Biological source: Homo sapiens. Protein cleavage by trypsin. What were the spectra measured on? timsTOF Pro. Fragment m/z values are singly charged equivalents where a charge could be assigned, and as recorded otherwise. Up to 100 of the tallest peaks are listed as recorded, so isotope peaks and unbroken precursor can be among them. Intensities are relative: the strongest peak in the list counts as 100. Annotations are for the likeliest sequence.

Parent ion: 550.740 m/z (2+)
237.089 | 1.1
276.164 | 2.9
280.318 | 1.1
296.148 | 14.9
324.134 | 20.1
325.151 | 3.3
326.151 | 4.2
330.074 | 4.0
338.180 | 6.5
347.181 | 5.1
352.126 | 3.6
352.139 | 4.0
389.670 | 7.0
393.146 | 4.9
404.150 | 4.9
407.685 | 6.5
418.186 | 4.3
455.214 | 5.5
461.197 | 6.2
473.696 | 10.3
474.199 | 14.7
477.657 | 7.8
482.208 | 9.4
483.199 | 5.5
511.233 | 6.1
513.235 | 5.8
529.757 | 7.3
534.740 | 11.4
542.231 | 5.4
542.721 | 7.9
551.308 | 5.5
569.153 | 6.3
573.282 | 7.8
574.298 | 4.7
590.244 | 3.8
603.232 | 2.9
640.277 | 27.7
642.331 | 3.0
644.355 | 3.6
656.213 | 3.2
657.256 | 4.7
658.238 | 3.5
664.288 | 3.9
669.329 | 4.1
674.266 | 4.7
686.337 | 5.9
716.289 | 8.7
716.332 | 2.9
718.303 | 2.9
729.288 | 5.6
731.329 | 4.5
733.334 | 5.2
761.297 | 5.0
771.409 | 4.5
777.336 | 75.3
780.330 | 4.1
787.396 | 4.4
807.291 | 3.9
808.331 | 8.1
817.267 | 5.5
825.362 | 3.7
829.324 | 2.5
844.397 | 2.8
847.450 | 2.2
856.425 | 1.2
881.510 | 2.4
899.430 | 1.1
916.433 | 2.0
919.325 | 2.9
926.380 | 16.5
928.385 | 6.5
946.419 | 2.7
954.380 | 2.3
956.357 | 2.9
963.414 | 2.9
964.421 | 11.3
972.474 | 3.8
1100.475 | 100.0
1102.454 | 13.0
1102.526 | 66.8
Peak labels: 1100.475 [prec], 777.336 [y6], 640.277 [y5], 324.134 [b5²⁺], 296.148 [a2], 473.696 [y7-NH3²⁺], 482.208 [y7²⁺], 461.197 [b3], 511.233 [y4], 542.231 [prec-NH3²⁺], 404.150 [b6²⁺], 807.291 [b6], 590.244 [b4], 963.414 [y7], 954.380 [b7]
Possible sequences:
1) HWHEGC[Carbamidomethyl]FK (prob. 0.99)
Modified residues: carbamidomethylation on C6
Molecular formula: C50H65N15O12S
Share of listed intensity explained: 43%
Measured neutral mass: 1099.465 Da